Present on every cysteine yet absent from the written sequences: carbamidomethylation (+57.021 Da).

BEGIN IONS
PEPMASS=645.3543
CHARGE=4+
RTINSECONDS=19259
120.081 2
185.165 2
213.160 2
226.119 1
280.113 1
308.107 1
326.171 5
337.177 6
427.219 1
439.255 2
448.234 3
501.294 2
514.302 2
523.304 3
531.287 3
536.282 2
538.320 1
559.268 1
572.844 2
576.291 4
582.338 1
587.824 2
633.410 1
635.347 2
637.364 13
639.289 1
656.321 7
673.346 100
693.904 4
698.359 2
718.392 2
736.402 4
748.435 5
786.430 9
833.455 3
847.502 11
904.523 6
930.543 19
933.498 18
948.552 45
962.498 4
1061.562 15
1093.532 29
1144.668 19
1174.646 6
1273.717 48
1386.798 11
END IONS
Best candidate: LVVIAHDVTPVELVCFIPQLCR, 0.99
Modifications: only the fixed ones; Calculated mass: 2577.3811 Da; Error: +2.7 ppm; Explained intensity: 88%; Bond coverage: 15 of 21; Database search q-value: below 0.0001; Protein: 60S ribosomal protein L7a (BN1205_073140, B9PKF7); Protein's organism: Toxoplasma gondii; Measured neutral mass: 2577.388 Da
What each peak is: 120.081: imm F | 185.165: a2 | 213.160: b2 | 226.119: int PQ | 280.113: int CF-CO | 308.107: int CF | 326.171: int PVE | 337.177: y5++ | 427.219: int TPVE | 439.255: int PVEL | 448.234: y3 | 514.302: b10-H2O++ | 523.304: b10++ | 559.268: y4-NH3 | 572.844: b11++ | 576.291: y4 | 633.410: b6 | 637.364: b12++ | 656.321: y5-NH3 | 673.346: y5 | 693.904: b13++ | 698.359: int PVELVC | 748.435: b7 | 786.430: y6 | 847.502: b8 | 930.543: b9-H2O | 933.498: y7 | 948.552: b9 | 1093.532: y8 | 1144.668: b11 | 1273.717: b12 | 1386.798: b13

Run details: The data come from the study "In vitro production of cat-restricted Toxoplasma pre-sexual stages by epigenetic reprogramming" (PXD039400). Species in the dataset: Homo sapiens and Toxoplasma gondii RH. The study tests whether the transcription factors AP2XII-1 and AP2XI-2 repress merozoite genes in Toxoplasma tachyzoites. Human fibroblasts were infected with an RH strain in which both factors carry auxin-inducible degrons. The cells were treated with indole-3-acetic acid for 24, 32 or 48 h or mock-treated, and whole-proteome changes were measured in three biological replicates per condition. Experimental condition: strain: RH AP2XII-1 mAID / AP2XI-2 mAID; material: infected human foreskin fibroblast cells; genotype: AP2XII-1 and AP2XI-2 conditional double knockdown (auxin-inducible degron); treatment: indole-3-acetic acid (AP2 depletion); time: 48 h; medium: DMEM with 10% fetal bovine serum. Digest: trypsin. Instrument of acquisition: Q Exactive HF.